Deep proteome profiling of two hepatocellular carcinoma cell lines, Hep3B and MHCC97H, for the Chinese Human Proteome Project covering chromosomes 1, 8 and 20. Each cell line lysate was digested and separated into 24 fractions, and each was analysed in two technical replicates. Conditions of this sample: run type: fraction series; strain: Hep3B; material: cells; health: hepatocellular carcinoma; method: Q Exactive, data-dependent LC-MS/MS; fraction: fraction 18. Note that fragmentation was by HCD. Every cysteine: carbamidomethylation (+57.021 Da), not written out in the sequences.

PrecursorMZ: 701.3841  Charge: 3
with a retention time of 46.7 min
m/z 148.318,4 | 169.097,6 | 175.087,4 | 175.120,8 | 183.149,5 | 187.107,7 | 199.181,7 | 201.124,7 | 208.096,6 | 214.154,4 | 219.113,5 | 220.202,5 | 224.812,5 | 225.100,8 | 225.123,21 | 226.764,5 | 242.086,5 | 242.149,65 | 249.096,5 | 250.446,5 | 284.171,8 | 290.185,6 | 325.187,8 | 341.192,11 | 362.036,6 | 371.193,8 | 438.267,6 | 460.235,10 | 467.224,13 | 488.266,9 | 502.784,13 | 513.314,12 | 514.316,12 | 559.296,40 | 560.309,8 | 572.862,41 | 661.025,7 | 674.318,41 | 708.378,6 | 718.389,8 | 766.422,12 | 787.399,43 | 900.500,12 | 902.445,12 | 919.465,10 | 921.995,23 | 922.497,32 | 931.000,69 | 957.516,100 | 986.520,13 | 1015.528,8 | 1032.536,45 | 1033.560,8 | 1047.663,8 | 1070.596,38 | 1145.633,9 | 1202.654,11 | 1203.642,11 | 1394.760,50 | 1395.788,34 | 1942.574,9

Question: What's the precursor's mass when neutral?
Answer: With 1.00728 as the proton mass, (m/z − 1.00728) × 3 = 2101.130 Da.

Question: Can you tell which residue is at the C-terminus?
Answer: It is lysine (K).

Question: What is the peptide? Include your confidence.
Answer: LQELSHPNIIGLLDAFGHK
How sure: confident

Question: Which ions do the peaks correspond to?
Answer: 201.124: int(LS), 214.154: a2, 219.113: int(AF), 225.100: int(SH), 225.123: b2-NH3, 242.149: b2, 284.171: y2, 325.187: int(PNI), 341.192: y3, 371.193: b3, 438.267: int(PNII), 460.235: b8²⁺, 467.224: int(ELSH), 488.266: y4, 559.296: y5, 674.318: y6, 708.378: b6, 766.422: y14²⁺, 787.399: y7, 900.500: y8, 902.445: b8-NH3, 919.465: b8, 921.995: y17-H2O²⁺, 922.497: y17-NH3²⁺, 931.000: y17²⁺, 957.516: y9, 986.520: y18-NH3²⁺, 1015.528: b9-NH3, 1032.536: b9, 1070.596: y10, 1145.633: b10, 1202.654: b11, 1394.760: y13

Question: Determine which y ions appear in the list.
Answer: y2, y3, y4, y5, y6, y7, y8, y9, y10, y13, y14 and y17.

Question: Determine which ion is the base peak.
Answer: m/z: 957.516 | Ion: y9 | Description: the last 9 residues (GLLDAFGHK), charge 1+

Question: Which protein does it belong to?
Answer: Cyclin-dependent kinase 7 (CDK7, P50613), residues 66 to 84.

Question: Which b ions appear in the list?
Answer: b2, b3, b6, b8, b9, b10 and b11.